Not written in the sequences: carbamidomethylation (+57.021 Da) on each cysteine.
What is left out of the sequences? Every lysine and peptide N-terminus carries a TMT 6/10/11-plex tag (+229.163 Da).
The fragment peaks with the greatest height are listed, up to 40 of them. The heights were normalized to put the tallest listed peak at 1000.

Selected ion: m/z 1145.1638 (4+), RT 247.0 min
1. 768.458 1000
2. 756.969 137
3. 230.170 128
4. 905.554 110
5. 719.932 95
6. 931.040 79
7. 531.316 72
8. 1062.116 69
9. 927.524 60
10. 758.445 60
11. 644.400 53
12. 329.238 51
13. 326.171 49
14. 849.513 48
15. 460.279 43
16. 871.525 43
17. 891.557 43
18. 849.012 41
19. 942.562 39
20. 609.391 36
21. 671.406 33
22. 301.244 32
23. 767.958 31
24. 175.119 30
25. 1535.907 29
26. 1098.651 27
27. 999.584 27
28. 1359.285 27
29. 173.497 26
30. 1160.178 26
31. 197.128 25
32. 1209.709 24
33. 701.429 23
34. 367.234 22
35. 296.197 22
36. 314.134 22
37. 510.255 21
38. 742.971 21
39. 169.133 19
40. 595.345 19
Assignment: VMAINLAGVGKPSLPSEPVVALDPIDPPGKPEVINVTR - very strong, 99%
Chemical formula: C199[13C]12H353N48[15N]3O58S
Monoisotopic mass: 4576.6275 Da
Precursor mass error: -0.3 ppm
Share of listed intensity explained: 96%
Observed mass: 4576.626 Da
Fragment annotation: 768.458: y12++ | 756.969: b11++ | 230.170: whole tag | 905.554: b14++ | 719.932: y11++ | 931.040: y15++ | 531.316: b3+ | 1062.116: b17++ | 927.524: y8+ | 758.445: b5+ | 644.400: b4+ | 329.238: b1+ | 326.171: int EPV | 849.513: b13++ isotope | 460.279: b2+ | 871.525: b6+ | 849.012: b13++ | 942.562: b7+ | 609.391: int PPGK | 671.406: y10++ | 301.244: a1+ | 175.119: y1+ | 1535.907: y12+ | 1098.651: b9+ | 999.584: b8+ | 1359.285: b23++ | 1160.178: b19++ | 197.128: int PV | 1209.709: b20++ | 701.429: y6+ | 367.234: int PVVA | 296.197: int PVV | 314.134: int PSE | 510.255: int PSEPV | 169.133: int PV-CO | 595.345: int PVVALD

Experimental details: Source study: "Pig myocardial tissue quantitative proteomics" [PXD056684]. Taxonomy: Sus scrofa domesticus. The digestion used trypsin. The instrument in this experiment was Orbitrap Fusion; ions were fragmented by HCD.